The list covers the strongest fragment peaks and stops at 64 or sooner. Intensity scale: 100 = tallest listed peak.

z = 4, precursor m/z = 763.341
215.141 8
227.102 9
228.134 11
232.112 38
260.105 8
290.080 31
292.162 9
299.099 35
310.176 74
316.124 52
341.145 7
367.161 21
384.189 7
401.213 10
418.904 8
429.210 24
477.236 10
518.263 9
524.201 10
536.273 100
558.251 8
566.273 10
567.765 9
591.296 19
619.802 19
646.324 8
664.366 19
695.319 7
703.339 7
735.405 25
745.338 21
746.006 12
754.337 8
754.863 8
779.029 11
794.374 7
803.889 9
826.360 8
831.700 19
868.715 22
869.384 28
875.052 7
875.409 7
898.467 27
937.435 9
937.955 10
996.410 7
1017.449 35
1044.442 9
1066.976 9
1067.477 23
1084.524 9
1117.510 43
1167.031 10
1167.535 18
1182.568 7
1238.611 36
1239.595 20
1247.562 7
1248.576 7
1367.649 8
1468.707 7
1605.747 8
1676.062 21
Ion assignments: 227.102 (internal-PE), 228.134 (internal-NL), 232.112 (internal-C(+57.02)V-28), 260.105 (internal-C(+57.02)V), 290.080 (internal-EC(+57.02)), 299.099 (b3-17), 310.176 (y2), 316.124 (b3), 341.145 (internal-EGPG), 401.213 (a4), 429.210 (b4), 518.263 (y4-18), 536.273 (y4), 558.251 (b5), 591.296 (y10^2), 619.802 (y11^2), 664.366 (y5), 735.405 (y6), 745.338 (y19^3), 794.374 (y14-18^2), 831.700 (y21^3), 898.467 (y7), 937.435 (y16^2), 1017.449 (b9), 1066.976 (y18^2), 1084.524 (y9), 1117.510 (y19^2), 1167.031 (y20^2), 1167.535 (y20^2 isotope), 1238.611 (y11), 1367.649 (y12), 1468.707 (y13), 1605.747 (y14)
Best candidate: SNNLEC(+57.02)VTVC(+57.02)HMHTEGPGEYAKPEYK
Assignment confidence: 99%
Formula: C129H196N36O44S3
Cleavages seen: 19 of 25
Source protein: GM14349p (anon-WO0153538.36, Q9VAC1)
Residues: 86-111
Measured neutral mass: 3049.335 Da

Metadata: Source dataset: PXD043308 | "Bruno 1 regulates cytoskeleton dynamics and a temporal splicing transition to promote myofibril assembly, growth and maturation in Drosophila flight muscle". The sample derives from Drosophila melanogaster. Proteins were digested with trypsin. The mass spectrometer used was Q Exactive HF, with HCD as the fragmentation method.